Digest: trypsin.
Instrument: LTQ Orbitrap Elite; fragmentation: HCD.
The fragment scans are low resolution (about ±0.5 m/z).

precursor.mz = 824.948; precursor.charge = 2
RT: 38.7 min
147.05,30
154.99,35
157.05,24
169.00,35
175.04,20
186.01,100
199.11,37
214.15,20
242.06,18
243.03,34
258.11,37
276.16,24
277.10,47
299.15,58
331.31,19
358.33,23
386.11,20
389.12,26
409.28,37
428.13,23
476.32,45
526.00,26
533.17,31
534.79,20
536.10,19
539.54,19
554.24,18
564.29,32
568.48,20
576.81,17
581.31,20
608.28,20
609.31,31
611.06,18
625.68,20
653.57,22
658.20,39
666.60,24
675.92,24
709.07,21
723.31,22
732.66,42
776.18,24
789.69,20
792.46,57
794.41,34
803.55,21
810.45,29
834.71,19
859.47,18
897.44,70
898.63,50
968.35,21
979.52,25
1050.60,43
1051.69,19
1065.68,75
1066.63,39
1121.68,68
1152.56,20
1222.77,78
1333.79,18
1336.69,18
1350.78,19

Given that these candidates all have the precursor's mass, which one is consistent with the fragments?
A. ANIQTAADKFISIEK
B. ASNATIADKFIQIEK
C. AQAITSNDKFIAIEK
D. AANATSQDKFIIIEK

A - ANIQTAADKFISIEK.

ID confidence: confident
What each peak is:
- 147.05: y1
- 169.00: b2-NH3
- 186.01: b2
- 258.11: y2-H2O
- 276.16: y2
- 299.15: b3
- 389.12: y3
- 409.28: b4-H2O
- 476.32: y4
- 526.00: y9++
- 581.31: b6-H2O
- 675.92: y12++
- 732.66: y13++
- 789.69: y14++
- 979.52: y8
- 1050.60: y9
- 1051.69: y9 isotope
- 1121.68: y10
- 1222.77: y11
- 1333.79: y12-NH3
- 1350.78: y12